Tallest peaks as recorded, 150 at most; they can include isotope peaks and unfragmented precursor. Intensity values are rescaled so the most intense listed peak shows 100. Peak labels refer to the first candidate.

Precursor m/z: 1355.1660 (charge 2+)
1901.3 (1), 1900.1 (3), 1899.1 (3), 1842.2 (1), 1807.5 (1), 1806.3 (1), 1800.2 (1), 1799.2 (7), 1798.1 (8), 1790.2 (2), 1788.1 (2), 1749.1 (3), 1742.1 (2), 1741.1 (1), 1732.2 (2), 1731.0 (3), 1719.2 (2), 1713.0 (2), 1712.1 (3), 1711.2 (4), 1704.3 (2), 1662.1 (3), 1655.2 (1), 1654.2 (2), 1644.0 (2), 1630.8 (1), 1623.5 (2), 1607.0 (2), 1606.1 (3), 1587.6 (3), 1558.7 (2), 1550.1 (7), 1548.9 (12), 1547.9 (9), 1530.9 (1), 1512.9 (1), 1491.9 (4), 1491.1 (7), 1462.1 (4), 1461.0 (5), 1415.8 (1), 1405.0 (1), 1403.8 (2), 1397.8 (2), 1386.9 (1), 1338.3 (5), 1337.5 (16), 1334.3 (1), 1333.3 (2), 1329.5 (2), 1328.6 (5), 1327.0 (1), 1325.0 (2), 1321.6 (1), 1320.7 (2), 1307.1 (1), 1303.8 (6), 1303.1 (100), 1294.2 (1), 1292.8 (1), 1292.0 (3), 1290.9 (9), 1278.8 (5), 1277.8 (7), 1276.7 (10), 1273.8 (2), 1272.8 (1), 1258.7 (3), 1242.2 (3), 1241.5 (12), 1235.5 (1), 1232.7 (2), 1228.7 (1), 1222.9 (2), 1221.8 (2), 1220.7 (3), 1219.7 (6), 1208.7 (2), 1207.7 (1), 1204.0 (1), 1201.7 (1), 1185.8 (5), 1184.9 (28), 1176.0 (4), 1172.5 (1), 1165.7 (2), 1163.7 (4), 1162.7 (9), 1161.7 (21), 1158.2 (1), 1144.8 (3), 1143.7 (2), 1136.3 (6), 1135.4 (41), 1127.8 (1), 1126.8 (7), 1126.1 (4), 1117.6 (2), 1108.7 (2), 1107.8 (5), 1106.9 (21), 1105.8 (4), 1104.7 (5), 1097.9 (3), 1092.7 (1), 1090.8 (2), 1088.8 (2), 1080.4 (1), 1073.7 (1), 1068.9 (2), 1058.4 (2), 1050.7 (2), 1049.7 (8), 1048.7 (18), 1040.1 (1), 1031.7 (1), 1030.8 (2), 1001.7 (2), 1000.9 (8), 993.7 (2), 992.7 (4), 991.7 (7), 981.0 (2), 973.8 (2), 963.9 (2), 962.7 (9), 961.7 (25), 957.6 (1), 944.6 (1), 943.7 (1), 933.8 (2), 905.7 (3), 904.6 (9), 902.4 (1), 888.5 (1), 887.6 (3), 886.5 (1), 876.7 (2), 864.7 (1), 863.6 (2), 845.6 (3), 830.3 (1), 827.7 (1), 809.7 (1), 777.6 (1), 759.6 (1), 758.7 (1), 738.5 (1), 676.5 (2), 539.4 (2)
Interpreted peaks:
y8+	961.7
y9+	1048.7
y10+	1161.7
y11+	1276.7
y13+	1461.0
y14+	1547.9
y16+	1798.1
y17+	1899.1
y20++	1106.9
y21++	1135.4
y22++	1184.9
y23++	1241.5
y24++	1290.9
b11+	1162.7
b15+	1548.9
b16+	1662.1
b17+	1749.1
y10-H2O+	1143.7
y11-H2O+	1258.7
b17-H2O+	1731.0
y8+ iso1	962.7
y9+ iso1	1049.7
b11+ iso1	1163.7
y11+ iso1	1277.8
y13+ iso1	1462.1
b15+ iso1	1550.1
b17-H2O+ iso1	1732.2
y16+ iso1	1799.2
y17+ iso1	1900.1
Leading candidate: EVIVGPDTTSYSLADLSPSTH(+57.02)YTAK (prob. 60%)

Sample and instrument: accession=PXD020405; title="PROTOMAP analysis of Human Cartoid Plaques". Species sampled: Homo sapiens. Experimental condition: material: carotid atherosclerotic plaque tissue; clinical group: carotid atherosclerosis; method: SDS-PAGE in-gel tryptic digest, label-free LC-MS/MS; fraction: gel band 1. Proteins were proteolysed with trypsin. The method of fragmentation was CID. Low-resolution MS/MS; allow 0.5 m/z on fragment masses.